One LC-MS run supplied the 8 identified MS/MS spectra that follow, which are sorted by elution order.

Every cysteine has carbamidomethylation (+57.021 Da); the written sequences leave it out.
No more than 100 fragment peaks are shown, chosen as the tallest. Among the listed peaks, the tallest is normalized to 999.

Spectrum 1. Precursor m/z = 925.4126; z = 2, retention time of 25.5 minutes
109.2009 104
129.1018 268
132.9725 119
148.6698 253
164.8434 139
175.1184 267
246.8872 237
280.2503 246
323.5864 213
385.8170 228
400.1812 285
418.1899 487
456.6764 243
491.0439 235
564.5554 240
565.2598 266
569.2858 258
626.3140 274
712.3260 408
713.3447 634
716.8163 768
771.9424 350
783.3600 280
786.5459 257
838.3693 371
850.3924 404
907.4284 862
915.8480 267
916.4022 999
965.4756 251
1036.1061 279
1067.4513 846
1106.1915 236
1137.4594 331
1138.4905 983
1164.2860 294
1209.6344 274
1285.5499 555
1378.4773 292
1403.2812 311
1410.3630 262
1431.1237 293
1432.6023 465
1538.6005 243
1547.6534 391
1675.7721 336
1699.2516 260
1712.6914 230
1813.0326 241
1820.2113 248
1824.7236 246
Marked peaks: y1 +R = 175.1184 | y4 +HWA = 569.2858 | y5 +G = 626.3140 | y6 +S = 713.3447 | y7 +H = 850.3924 | y8 +G = 907.4284 | y9 +C = 1067.4513 | y10 +A = 1138.4905 | y11 +F = 1285.5499 | y12++ +F = 716.8163 | y13 +D = 1547.6534 | y14 +K = 1675.7721 | b4 = 418.1899 | b5 +F = 565.2598 | b6 +F = 712.3260 | b7 +A = 783.3600 | b10 +CGH = 1137.4594 | b4-H2O = 400.1812 | prec-H2O++ = 916.4022
Match: SSKDFFACGHSGHWAR
Conf.: 0.99
Not ruled out: none found

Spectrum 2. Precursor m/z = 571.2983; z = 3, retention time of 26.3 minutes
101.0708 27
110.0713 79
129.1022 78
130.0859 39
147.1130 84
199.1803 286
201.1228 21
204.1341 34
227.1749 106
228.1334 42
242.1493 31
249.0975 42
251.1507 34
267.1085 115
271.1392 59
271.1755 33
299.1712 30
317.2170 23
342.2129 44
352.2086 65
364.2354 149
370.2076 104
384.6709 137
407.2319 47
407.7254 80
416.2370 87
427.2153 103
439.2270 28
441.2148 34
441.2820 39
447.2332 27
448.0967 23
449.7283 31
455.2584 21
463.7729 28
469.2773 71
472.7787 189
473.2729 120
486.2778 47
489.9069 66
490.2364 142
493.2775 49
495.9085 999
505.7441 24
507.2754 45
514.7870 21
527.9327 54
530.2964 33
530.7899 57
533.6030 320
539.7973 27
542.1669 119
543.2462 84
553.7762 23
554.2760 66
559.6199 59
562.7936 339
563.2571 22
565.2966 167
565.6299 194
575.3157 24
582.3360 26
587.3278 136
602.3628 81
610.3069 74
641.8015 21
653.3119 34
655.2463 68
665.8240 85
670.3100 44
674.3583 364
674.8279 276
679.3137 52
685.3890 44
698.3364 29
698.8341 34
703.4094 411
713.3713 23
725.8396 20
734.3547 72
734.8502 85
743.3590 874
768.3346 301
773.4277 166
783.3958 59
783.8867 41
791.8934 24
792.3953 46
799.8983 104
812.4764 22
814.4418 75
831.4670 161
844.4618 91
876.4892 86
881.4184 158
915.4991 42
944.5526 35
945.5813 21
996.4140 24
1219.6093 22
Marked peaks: y1 +K = 147.1130 | y2 +G = 204.1341 | y3 +L = 317.2170 | y5 +ER = 602.3628 | y6 +T = 703.4094 | y6++ = 352.2086 | y7 +Q = 831.4670 | y7++ = 416.2370 | y8 +L = 944.5526 | y8++ = 472.7787 | y9++ +D = 530.2964 | y10 +C = 1219.6093 | y10++ = 610.3069 | y11++ +E = 674.8279 | y12++ +H = 743.3590 | y12+++ = 495.9085 | y13++ +L = 799.8983 | y13+++ = 533.6030 | b2 +IL = 227.1749 | b3 +H = 364.2354 | b4 +E = 493.2775 | b5 +C = 653.3119 | b6 +D = 768.3346 | b6++ = 384.6709 | b7 +L = 881.4184 | b7++ = 441.2148 | b11++ = 698.3364 | b13++ +LG = 783.3958 | y1-H2O = 129.1022 | y1-NH3 = 130.0859 | y7-NH3 = 814.4418 | y7-H2O++ = 407.2319 | y7-NH3++ = 407.7254 | y8-H2O++ = 463.7729 | y11-H2O++ = 665.8240 | y12-H2O++ = 734.3547 | y12-NH3++ = 734.8502 | a2 = 199.1803 | prec-H2O+++ = 565.2966 | int(LQ) = 242.1493 | int(HE-H2O) = 249.0975 | int(LH) = 251.1507 | int(HE) = 267.1085 | int(HECD) = 542.1669 | Q immonium = 101.0708 | H immonium = 110.0713 | prec-H2O+++ M+1 = 565.6299 | b11++ M+1 = 698.8341
Match: ILHECDLQTERLGK
Conf.: 0.99
Not ruled out: none found

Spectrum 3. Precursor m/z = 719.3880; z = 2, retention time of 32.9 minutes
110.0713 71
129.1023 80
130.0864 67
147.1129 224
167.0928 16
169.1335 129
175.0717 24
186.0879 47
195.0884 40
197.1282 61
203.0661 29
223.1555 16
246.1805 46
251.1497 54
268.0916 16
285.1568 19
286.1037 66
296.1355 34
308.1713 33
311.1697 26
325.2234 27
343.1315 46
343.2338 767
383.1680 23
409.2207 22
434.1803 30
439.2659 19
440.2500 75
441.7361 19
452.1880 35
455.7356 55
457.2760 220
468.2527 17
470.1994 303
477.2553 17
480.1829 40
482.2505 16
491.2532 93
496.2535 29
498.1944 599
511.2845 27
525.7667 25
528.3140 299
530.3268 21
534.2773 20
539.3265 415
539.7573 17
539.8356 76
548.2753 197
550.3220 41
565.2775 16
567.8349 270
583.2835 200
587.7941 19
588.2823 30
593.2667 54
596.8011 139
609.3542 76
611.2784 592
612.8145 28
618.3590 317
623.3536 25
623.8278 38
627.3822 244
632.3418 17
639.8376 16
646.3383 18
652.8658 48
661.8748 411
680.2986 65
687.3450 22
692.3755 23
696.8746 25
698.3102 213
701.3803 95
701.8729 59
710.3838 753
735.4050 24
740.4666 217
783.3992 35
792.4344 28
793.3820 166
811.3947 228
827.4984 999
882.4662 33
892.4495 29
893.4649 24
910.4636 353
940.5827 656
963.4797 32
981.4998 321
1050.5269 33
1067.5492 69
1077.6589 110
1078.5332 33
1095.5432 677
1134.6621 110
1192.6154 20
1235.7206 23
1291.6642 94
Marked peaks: y1 +K = 147.1129 | y2 +V = 246.1805 | y3 +P = 343.2338 | y4 +N = 457.2760 | y5 +A = 528.3140 | y6 +V = 627.3822 | y7 +L = 740.4666 | y8 +S = 827.4984 | y9 +L = 940.5827 | y10++ +H = 539.3265 | y11 +G = 1134.6621 | y11++ = 567.8349 | y12 +T = 1235.7206 | y12++ = 618.3590 | y13++ +S = 661.8748 | b2 +DS = 203.0661 | b5 +TGH = 498.1944 | b6 +L = 611.2784 | b7 +S = 698.3102 | b8 +L = 811.3947 | b9 +V = 910.4636 | b9++ = 455.7356 | b10 +A = 981.4998 | b10++ = 491.2532 | b11 +N = 1095.5432 | b11++ = 548.2753 | b12++ +P = 596.8011 | b13 +V = 1291.6642 | b13++ = 646.3383 | y1-H2O = 129.1023 | y1-NH3 = 130.0864 | y3-H2O = 325.2234 | y4-H2O = 439.2659 | y4-NH3 = 440.2500 | y5-NH3 = 511.2845 | y12-H2O++ = 609.3542 | y13-H2O++ = 652.8658 | b3-H2O = 286.1037 | b5-H2O = 480.1829 | b6-H2O = 593.2667 | b7-H2O = 680.2986 | b8-H2O = 793.3820 | b9-H2O = 892.4495 | b10-H2O++ = 482.2505 | b11-NH3++ = 539.7573 | b12-H2O++ = 587.7941 | b12-NH3++ = 588.2823 | a2 = 175.0717 | a5 = 470.1994 | a6 = 583.2835 | a8 = 783.3992 | a9 = 882.4662 | a11 = 1067.5492 | prec-H2O++ = 710.3838 | int(GH-CO) = 167.0928 | int(PV-CO) = 169.1335 | int(AN) = 186.0879 | int(GH) = 195.0884 | int(PV) = 197.1282 | int(HL-CO) = 223.1555 | int(HL) = 251.1497 | int(VAN) = 285.1568 | int(TGH) = 296.1355 | int(GHL) = 308.1713 | int(NPV) = 311.1697 | int(STGH) = 383.1680 | int(TGHL) = 409.2207 | H immonium = 110.0713
Match: DSTGHLSLVANPVK
Conf.: 0.99
Not ruled out: none found

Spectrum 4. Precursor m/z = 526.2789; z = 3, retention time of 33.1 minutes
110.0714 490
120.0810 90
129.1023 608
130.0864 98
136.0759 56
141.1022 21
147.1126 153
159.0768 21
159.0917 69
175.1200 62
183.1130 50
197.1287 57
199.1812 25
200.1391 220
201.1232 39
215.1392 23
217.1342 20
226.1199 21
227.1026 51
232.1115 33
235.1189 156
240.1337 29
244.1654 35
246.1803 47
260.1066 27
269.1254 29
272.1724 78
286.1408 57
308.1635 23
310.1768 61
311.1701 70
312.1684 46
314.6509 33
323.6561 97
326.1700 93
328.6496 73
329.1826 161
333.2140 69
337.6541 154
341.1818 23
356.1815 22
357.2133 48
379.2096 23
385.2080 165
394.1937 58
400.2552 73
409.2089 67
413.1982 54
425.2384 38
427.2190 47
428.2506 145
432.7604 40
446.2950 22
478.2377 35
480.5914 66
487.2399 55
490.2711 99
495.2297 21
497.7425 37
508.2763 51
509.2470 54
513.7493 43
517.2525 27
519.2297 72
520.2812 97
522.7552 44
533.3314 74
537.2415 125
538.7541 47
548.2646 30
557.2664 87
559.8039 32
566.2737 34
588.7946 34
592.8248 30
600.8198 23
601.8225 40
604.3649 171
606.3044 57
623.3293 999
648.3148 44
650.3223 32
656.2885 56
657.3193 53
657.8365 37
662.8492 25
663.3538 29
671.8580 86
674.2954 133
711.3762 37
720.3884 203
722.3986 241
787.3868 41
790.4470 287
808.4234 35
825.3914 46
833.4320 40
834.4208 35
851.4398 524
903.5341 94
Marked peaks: y1 +K = 147.1126 | y2 +V = 246.1803 | y3 +S = 333.2140 | y4 +L = 446.2950 | y5 +S = 533.3314 | y6 +A = 604.3649 | y7 +W = 790.4470 | y8 +L = 903.5341 | y11++ +SGH = 592.8248 | y13++ +GT = 671.8580 | y14++ +P = 720.3884 | y14+++ = 480.5914 | b2 +HP = 235.1189 | b6 = 537.2415 | b6++ = 269.1254 | b7 +H = 674.2954 | b7++ = 337.6541 | b8 +L = 787.3868 | b8++ = 394.1937 | b9++ +W = 487.2399 | b10++ +A = 522.7552 | b11++ +S = 566.2737 | y1-H2O = 129.1023 | y1-NH3 = 130.0864 | y4-NH3++ = 215.1392 | y13-H2O++ = 662.8492 | y13-NH3++ = 663.3538 | y14-H2O++ = 711.3762 | b6-H2O = 519.2297 | b7-H2O = 656.2885 | b7-H2O++ = 328.6496 | b9-H2O++ = 478.2377 | b10-H2O++ = 513.7493 | b11-H2O++ = 557.2664 | b13-H2O++ = 657.3193 | a6 = 509.2470 | prec-H2O+++ = 520.2812 | H immonium = 110.0714 | W immonium = 159.0917
Match: HPGTSGHLWASLSVK
Conf.: 0.99
Not ruled out: none found

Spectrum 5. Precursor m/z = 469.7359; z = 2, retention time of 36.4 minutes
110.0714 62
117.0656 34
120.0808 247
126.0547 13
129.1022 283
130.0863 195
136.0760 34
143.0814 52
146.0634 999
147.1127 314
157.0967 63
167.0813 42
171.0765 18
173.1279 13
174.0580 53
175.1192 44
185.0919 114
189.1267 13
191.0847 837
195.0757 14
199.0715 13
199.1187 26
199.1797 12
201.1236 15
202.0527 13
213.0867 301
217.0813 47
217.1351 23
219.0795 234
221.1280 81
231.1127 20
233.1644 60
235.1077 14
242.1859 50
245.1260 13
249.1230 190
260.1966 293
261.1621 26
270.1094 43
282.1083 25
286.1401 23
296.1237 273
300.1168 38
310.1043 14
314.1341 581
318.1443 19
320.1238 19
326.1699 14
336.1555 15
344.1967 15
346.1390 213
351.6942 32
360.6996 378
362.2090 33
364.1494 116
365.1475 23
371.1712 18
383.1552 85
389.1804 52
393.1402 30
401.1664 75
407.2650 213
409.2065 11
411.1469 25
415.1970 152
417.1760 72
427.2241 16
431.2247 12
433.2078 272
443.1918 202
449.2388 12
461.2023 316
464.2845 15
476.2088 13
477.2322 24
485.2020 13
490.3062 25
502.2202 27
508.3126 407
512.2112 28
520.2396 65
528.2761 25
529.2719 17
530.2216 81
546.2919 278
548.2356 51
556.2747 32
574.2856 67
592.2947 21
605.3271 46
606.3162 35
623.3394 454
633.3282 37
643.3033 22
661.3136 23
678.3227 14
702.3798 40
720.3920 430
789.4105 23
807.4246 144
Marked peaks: y1 +K = 147.1127 | y2 +L = 260.1966 | y3 +F = 407.2650 | y4 +T = 508.3126 | y5 +D = 623.3394 | y6 +P = 720.3920 | y6++ = 360.6996 | y7 +S = 807.4246 | b2 +MS = 219.0795 | y1-H2O = 129.1022 | y1-NH3 = 130.0863 | y2-H2O = 242.1859 | y4-H2O = 490.3062 | y5-H2O = 605.3271 | y5-NH3 = 606.3162 | y6-H2O = 702.3798 | y6-H2O++ = 351.6942 | y7-H2O = 789.4105 | a2 = 191.0847 | int(SP-CO) = 157.0967 | int(SP-H2O) = 167.0813 | int(SP) = 185.0919 | int(DT-H2O) = 199.0715 | int(PD) = 213.0867 | int(DT) = 217.0813 | int(TF-CO) = 221.1280 | int(TF-H2O) = 231.1127 | int(TF) = 249.1230 | int(SPD-H2O) = 282.1083 | int(PDT-H2O) = 296.1237 | int(SPD) = 300.1168 | int(PDT) = 314.1341 | int(TFL-H2O) = 344.1967 | int(DTF-H2O) = 346.1390 | int(TFL) = 362.2090 | int(DTF) = 364.1494 | int(SPDT) = 401.1664 | int(PDTF) = 461.2023 | int(DTFL) = 477.2322 | int(PDTFL) = 574.2856 | F immonium = 120.0808
Match: MSPDTFLK
Conf.: 0.99
Not ruled out: none found

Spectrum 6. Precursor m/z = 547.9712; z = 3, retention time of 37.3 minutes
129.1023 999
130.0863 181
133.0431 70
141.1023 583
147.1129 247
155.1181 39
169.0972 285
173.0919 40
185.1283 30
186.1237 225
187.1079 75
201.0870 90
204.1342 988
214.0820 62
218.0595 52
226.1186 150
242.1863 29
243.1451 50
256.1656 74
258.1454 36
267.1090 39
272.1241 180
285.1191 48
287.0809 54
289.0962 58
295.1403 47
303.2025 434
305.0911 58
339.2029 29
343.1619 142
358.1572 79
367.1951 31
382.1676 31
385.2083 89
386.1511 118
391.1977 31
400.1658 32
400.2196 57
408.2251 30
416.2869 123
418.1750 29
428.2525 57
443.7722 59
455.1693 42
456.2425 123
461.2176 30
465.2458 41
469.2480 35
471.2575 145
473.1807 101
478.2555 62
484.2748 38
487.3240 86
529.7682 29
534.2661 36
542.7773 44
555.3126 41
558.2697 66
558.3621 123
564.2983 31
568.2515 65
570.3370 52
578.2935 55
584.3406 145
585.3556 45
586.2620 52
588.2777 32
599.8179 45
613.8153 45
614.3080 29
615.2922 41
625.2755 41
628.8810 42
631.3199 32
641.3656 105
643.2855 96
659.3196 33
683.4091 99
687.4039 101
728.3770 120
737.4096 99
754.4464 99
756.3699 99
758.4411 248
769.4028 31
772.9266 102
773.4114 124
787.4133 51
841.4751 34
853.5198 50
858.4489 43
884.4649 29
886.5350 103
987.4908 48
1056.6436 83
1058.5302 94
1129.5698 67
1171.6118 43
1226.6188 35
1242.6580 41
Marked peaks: y1 +K = 147.1129 | y2 +G = 204.1342 | y3 +V = 303.2025 | y4 +L = 416.2869 | y5 +A = 487.3240 | y6 +A = 558.3621 | y7 +E = 687.4039 | y8 +A = 758.4411 | y9 +K = 886.5350 | y9++ = 443.7722 | y11 +GL = 1056.6436 | y13++ +SL = 628.8810 | y15++ +GC = 737.4096 | y16++ +A = 772.9266 | b2 +PA = 169.0972 | b3 +G = 226.1186 | b4 +C = 386.1511 | b5 +S = 473.1807 | b6 +L = 586.2620 | b7 +G = 643.2855 | b8 +L = 756.3699 | b9 +K = 884.4649 | b10++ +A = 478.2555 | b11++ +E = 542.7773 | b12++ +A = 578.2935 | b13 +A = 1226.6188 | b13++ = 613.8153 | y1-H2O = 129.1023 | y1-NH3 = 130.0863 | y2-H2O = 186.1237 | y2-NH3 = 187.1079 | b5-H2O = 455.1693 | b6-H2O = 568.2515 | b7-H2O = 625.2755 | b10-H2O++ = 469.2480 | b11-NH3++ = 534.2661 | a2 = 141.1023 | a4 = 358.1572 | a6 = 558.2697 | a7 = 615.2922 | a8 = 728.3770 | int(AE-CO) = 173.0919 | int(AL) = 185.1283 | int(AE) = 201.0870 | int(GC) = 218.0595 | int(LK) = 242.1863 | int(AAL) = 256.1656 | int(SLG) = 258.1454 | int(AEA) = 272.1241 | int(GCS-H2O) = 287.0809 | int(AGC) = 289.0962 | int(GCS) = 305.0911 | int(AEAA) = 343.1619 | int(EAAL) = 385.2083 | int(KAEA) = 400.2196 | int(GCSL) = 418.1750 | C(cam) immonium = 133.0431
Match: PAGCSLGLKAEAALVGK
Conf.: 0.99
Not ruled out: none found

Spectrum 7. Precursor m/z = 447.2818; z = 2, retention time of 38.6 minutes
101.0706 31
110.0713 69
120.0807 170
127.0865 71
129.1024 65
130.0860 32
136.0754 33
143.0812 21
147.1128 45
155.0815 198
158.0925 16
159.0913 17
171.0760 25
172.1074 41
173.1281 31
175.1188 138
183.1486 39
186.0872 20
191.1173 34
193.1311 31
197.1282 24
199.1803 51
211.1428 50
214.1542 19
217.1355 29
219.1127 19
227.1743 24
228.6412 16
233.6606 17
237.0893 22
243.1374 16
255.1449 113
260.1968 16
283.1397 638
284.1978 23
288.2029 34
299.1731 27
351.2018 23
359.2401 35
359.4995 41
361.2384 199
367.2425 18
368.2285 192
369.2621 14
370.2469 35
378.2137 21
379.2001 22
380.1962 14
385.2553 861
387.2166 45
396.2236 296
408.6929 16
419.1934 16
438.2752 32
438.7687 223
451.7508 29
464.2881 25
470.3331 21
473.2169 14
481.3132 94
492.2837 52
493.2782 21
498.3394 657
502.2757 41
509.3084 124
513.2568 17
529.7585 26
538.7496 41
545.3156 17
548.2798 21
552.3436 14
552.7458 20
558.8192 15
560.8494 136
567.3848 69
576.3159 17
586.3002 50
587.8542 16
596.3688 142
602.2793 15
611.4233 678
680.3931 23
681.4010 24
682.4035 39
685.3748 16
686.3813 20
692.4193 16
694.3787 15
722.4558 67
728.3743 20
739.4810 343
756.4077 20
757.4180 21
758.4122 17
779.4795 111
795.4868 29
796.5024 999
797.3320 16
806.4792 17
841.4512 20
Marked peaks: y1 +R = 175.1188 | y2 +L = 288.2029 | y3 +P = 385.2553 | y4 +L = 498.3394 | y5 +L = 611.4233 | y6 +Q = 739.4810 | y6++ = 370.2469 | y7 +G = 796.5024 | b2 +PG = 155.0815 | b3 +Q = 283.1397 | b4 +L = 396.2236 | b5 +L = 509.3084 | y1-NH3 = 158.0925 | y3-H2O = 367.2425 | y3-NH3 = 368.2285 | y4-NH3 = 481.3132 | y6-NH3 = 722.4558 | y7-NH3 = 779.4795 | b4-H2O = 378.2137 | b4-NH3 = 379.2001 | b5-NH3 = 492.2837 | a2 = 127.0865 | a3 = 255.1449 | prec-H2O++ = 438.2752 | prec-NH3++ = 438.7687 | int(LP-CO) = 183.1486 | int(GQ) = 186.0872 | int(LL-CO) = 199.1803 | int(LP) = 211.1428 | int(LL) = 227.1743 | int(GQL) = 299.1731 | Q immonium = 101.0706
Match: PGQLLPLR
Conf.: 0.99
Not ruled out: none found

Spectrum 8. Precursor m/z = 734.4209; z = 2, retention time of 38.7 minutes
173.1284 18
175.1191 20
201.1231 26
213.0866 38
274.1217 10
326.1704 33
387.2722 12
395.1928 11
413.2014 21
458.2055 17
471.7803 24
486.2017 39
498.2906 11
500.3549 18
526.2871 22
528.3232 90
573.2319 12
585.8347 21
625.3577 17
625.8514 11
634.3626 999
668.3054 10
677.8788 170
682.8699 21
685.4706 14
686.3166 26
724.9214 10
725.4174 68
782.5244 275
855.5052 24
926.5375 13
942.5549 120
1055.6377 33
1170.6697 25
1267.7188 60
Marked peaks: y1 +R = 175.1191 | y3 +VL = 387.2722 | y4 +I = 500.3549 | y6 +GK = 685.4706 | y7 +P = 782.5244 | y8 +C = 942.5549 | y8++ = 471.7803 | y9 +L = 1055.6377 | y9++ = 528.3232 | y10 +D = 1170.6697 | y10++ = 585.8347 | y11 +P = 1267.7188 | y11++ = 634.3626 | y12++ +S = 677.8788 | b2 +LS = 201.1231 | b4 +PD = 413.2014 | b5 +L = 526.2871 | b6 +C = 686.3166 | y11-H2O++ = 625.3577 | y11-NH3++ = 625.8514 | b4-H2O = 395.1928 | b6-H2O = 668.3054 | a2 = 173.1284 | a5 = 498.2906 | prec-H2O++ = 725.4174 | int(PD) = 213.0866 | int(LC) = 274.1217 | int(PDL) = 326.1704 | int(PDLC) = 486.2017
Match: LSPDLCPGKIVLR
Conf.: 0.99
Not ruled out: none found

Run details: Conditions of this sample: run type: standard. Acquired with HCD fragmentation. No biological sample was used; the peptides were synthesised.